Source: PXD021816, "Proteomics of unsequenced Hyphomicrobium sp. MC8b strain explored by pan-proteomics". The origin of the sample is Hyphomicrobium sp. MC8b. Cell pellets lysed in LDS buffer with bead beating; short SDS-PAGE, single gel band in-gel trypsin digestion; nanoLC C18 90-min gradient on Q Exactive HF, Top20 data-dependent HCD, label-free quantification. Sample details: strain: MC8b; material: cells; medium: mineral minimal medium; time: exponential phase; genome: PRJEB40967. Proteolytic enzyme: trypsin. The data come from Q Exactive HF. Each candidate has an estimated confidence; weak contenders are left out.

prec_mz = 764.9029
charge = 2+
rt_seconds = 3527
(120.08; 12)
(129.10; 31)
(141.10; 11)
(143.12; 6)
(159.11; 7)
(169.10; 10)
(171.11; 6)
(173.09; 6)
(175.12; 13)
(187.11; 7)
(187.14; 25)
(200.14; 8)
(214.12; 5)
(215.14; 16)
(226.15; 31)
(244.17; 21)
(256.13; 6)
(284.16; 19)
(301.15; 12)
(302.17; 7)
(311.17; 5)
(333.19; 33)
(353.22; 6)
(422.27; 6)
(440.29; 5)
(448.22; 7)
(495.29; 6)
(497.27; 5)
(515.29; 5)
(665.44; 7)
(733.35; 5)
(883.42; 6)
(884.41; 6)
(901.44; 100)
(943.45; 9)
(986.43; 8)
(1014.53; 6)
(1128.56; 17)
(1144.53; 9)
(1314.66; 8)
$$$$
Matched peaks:
175.12	y1
333.19	y3
448.22	y4
733.35	y7
901.44	y9
1014.53	y10
1128.56	y11
1314.66	y13
215.14	b2
302.17	b3
515.29	b5
883.42	y9-H2O
884.41	y9-NH3
284.16	b3-H2O
497.27	b5-H2O
187.14	a2
141.10	int(PA-CO)
159.11	int(SV-CO)
169.10	int(PA)
187.11	int(SV)
214.12	int(VN)
301.15	int(SVN)
Proposed peptide: TLSVNIPAGVEDGTR - 0.99
PTMs: none
Calculated monoisotopic mass: 1527.7893 Da
Precursor error: +1.3 ppm
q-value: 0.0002
Neutral mass: 1527.791 Da
Order not fixed by the main ion series: T1-L2, P7-A8, G9-E11, G13-T14